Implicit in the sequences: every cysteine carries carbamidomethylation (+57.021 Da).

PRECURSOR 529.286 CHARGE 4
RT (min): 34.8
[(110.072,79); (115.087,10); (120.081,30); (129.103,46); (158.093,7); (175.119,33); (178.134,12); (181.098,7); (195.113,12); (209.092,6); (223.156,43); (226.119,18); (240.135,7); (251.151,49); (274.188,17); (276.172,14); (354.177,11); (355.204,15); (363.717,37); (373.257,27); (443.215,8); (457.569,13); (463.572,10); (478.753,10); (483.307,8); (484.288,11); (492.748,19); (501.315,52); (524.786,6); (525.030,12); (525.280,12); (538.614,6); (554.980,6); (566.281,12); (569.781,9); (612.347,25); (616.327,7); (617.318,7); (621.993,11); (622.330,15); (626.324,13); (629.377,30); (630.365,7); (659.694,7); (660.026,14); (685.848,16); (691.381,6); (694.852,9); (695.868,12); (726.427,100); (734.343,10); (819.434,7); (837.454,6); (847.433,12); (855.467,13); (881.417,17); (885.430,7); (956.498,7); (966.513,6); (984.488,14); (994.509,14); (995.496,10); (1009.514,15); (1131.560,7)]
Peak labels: [(175.119, "y1 +R"), (274.188, "y2 +V"), (373.257, "y3 +V"), (501.315, "y4 +Q"), (629.377, "y5 +Q"), (726.427, "y6 +P"), (363.717, "y6²⁺"), (855.467, "y7 +E"), (621.993, "y15³⁺"), (659.694, "y16³⁺ +L"), (251.151, "b2 +HL"), (885.430, "b7"), (443.215, "b7²⁺"), (984.488, "b8 +V"), (492.748, "b8²⁺"), (1131.560, "b9 +F"), (566.281, "b9²⁺"), (694.852, "b11²⁺ +KE"), (463.572, "b11³⁺"), (538.614, "b13³⁺ +PQ"), (158.093, "y1-NH3"), (483.307, "y4-H2O"), (484.288, "y4-NH3"), (612.347, "y5-NH3"), (355.204, "y6-NH3²⁺"), (837.454, "y7-H2O"), (685.848, "b11-H2O²⁺"), (223.156, "a2"), (956.498, "a8"), (524.786, "precursor-H2O⁴⁺"), (525.030, "precursor-NH3⁴⁺"), (226.119, "int. PQ"), (276.172, "int. FK"), (354.177, "int. PQQ"), (110.072, "Imm-H"), (120.081, "Imm-F"), (525.280, "precursor-NH3⁴⁺ 13C"), (622.330, "y15³⁺ 13C"), (660.026, "y16³⁺ 13C")]
Interpretation: HLSDREFVFKEPQQVVR 99%
Molecular formula: C95H148N28O27 | Precursor neutral mass: 2113.115 Da

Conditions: Sample from Homo sapiens. MS/MS fragmentation: HCD.